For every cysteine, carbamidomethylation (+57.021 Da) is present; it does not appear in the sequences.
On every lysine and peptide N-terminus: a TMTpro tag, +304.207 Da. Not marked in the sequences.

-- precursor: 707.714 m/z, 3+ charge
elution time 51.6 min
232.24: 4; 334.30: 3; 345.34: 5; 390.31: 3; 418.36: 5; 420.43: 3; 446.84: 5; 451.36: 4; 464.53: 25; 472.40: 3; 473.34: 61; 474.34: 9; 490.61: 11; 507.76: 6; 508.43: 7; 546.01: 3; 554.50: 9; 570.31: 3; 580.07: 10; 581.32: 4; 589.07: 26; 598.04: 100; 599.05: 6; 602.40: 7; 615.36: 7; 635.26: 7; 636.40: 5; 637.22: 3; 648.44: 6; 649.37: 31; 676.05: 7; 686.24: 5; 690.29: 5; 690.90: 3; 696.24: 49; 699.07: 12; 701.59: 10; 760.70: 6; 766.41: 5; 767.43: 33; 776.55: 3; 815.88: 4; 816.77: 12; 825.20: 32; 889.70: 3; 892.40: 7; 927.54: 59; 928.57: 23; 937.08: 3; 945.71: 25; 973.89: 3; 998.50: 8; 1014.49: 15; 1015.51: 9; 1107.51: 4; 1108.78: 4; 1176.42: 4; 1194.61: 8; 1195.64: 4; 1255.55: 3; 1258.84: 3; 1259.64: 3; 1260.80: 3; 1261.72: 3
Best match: PAPPPQSQSPEVEQLGR, very high
Modifications: only the fixed ones
Molecular formula: C86[13C]7H150N24[15N]2O30
Calculated monoisotopic mass: 2120.1187 Da
Share of listed intensity explained: 68%
Cleavages seen: 9 of 16
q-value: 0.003
Taxon: Homo sapiens
Peak labels: y2 232.24 | y3 345.34 | y8^2 464.53 | y4 or b2 473.34 | b7^2 490.61 | y9^2 507.76 | b8^2 554.50 | b3 570.31 | b9-H2O^2 589.07 | b9^2 598.04 | y5 602.40 | y11^2 615.36 | b4-H2O 649.37 | y6 701.59 | y14-H2O^2 767.43 | y14^2 776.55 | y15^2 or b13^2 825.20 | y8 927.54 | y8 isotope 928.57 | b15^2 945.71 | y9 1014.49 | y9 isotope 1015.51 | b8 1107.51 | b9 1194.61 | b9 isotope 1195.64

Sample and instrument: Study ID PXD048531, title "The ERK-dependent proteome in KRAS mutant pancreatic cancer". Taxon: Homo sapiens. Conditions of this sample: material: cultured cells; health: pancreatic ductal adenocarcinoma (KRAS mutant); extract: total peptides (global proteome); multiplexed conditions: SCH772984 1 uM vs vehicle (DMSO), 1 h and 24 h; fraction: 8. Proteolytic enzyme: trypsin. How were the spectra acquired? On Orbitrap Fusion Lumos, using CID. The fragment scans are low resolution (about ±0.5 m/z).